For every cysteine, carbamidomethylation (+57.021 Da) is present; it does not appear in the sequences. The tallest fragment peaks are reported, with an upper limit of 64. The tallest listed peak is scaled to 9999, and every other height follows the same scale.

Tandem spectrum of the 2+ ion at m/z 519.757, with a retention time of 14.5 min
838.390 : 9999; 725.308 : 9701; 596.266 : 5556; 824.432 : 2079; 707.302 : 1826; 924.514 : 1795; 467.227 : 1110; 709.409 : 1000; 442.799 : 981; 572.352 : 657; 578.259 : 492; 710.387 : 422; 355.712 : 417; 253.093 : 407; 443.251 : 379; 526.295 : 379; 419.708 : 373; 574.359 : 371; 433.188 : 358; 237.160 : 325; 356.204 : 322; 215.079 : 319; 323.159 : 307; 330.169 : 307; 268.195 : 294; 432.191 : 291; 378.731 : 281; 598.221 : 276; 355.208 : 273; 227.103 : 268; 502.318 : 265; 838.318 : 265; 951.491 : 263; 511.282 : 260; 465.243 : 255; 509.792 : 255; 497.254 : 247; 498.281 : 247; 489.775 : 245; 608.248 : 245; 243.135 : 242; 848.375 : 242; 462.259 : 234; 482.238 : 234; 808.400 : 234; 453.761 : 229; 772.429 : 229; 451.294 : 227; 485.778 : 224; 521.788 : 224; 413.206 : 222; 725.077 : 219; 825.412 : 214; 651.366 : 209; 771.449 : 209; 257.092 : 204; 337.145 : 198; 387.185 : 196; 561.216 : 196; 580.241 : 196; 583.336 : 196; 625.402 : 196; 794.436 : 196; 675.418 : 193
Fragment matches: y3 = 467.227 | y4 = 596.266 | y5 = 725.308 | y6 = 838.390 | y6++ = 419.708 | y7 = 951.491 | b4 = 443.251 | y4-H2O = 578.259 | y5-H2O = 707.302 | int. LE = 243.135
Proposed sequence: SLLEEYER
Est. probability: 0.99
PTMs: none; Chemical formula: C45H71N11O17; Theoretical neutral mass: 1037.5029 Da; Matched intensity: 61%; Bonds covered: 5 of 7; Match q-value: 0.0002; Source protein: DUF7088 domain-containing protein (Amuc_0005, B2UL63); Organism: Akkermansia muciniphila; Precursor neutral mass: 1037.499 Da

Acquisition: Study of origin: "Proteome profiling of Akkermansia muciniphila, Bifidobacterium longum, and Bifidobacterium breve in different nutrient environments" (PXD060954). This sample is of Akkermansia muciniphila ATCC BAA-835 origin. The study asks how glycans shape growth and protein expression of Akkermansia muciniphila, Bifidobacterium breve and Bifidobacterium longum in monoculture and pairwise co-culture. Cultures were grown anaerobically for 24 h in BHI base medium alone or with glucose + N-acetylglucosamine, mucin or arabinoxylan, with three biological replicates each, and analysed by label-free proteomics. The sample: strain: ATCC BAA-835; treatment: monoculture; medium: BHI base medium; material: cell pellet; time: 24 h. Proteolysis was carried out with trypsin. Measurements were performed with timsTOF Pro as the instrument.